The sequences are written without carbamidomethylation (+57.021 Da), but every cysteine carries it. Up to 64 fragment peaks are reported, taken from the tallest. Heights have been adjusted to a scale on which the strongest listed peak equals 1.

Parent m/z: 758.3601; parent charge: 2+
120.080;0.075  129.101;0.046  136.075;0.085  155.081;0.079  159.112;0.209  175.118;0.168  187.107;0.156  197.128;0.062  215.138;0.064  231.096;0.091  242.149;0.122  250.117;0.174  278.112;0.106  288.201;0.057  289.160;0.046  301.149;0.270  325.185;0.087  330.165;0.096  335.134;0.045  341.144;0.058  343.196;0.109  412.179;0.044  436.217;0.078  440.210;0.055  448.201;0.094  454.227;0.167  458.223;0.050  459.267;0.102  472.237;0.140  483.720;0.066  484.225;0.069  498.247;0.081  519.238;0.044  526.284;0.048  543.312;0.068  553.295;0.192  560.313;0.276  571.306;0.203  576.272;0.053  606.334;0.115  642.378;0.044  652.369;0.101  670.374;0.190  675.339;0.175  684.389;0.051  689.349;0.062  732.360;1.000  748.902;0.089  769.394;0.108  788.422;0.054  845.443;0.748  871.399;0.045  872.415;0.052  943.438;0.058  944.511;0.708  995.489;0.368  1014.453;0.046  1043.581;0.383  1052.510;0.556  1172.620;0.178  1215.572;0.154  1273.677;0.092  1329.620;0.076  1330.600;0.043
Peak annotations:
mz,ion
175.118,y1 +R
289.160,y2 +N
459.267,y4 +GI
606.334,y5 +F
769.394,y6 +Y
995.489,y8 +PE
498.247,y8++
1052.510,y9 +G
1215.572,y10 +Y
1329.620,y11 +N
187.107,b2 +SV
301.149,b3 +N
159.112,a2
335.134,internal NYG
120.080,imm F
136.075,imm Y
Sequence: SVNYGPEYFGINR
Match probability: 0.99
Precursor neutral mass: 1514.706 Da
Probably co-isolated: GALTEVVIGDGNTLR (2+, m/z 757.91): b3 242.149, y2 288.201, b4 343.196, b5 472.237, y5 560.313, b6 571.306, b7 670.374, y6 675.339, y7 732.360, y8 845.443, y9 944.511, y10 1043.581, y11 1172.620

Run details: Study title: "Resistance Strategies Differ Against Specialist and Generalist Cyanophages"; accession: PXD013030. Experimental condition: organism: Synechococcus; treatment: cyanophage infection. The peptides come from proteins digested with trypsin. Fragmentation: HCD; instrument: Q Exactive.